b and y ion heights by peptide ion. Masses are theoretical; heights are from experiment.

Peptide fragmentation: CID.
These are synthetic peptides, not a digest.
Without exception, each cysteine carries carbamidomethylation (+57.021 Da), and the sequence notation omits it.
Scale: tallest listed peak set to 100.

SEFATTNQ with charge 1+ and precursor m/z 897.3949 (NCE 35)
261.119   3 [y2]
362.167   29 [y3]
364.150   8 [b3]
435.187   13 [b4]
463.215   55 [y4]
534.252   27 [y5]
536.235   36 [b5]
637.283   52 [b6]
681.320   100 [y6]
751.326   68 [b7]

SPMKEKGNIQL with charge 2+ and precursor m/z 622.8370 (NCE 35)
185.092   2 [b2]
260.160   15 [y2]
316.133   3 [b3]
373.245   5 [y3]
401.227   2 [y7^2+]
444.228   11 [b4]
465.274   13 [y8^2+]
493.260   14 [b9^2+]
530.795   30 [y9^2+]
544.309   6 [y5]
557.290   100 [b10^2+]
573.270   13 [b5]
579.321   18 [y10^2+]
672.404   13 [y6]
701.365   17 [b6]
758.387   3 [b7]
801.446   30 [y7]
872.429   11 [b8]
929.541   30 [y8]
985.514   47 [b9]
1060.582   7 [y9]

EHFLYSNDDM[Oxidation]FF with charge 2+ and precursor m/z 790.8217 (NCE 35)
267.109   3 [b2]
313.155   26 [y2]
414.177   13 [b3]
460.190   8 [y3]
527.261   28 [b4]
561.230   10 [b9^2+]
575.217   5 [y4]
634.748   36 [b10^2+]
690.325   90 [b5]
708.282   100 [b11^2+]
726.300   23 [y11^2+]
777.357   13 [b6]
804.287   8 [y6]
891.400   67 [b7]
1006.427   8 [b8]
1054.382   33 [y8]
1121.453   18 [b9]
1167.466   8 [y9]
1268.489   49 [b10]
1415.557   5 [b11]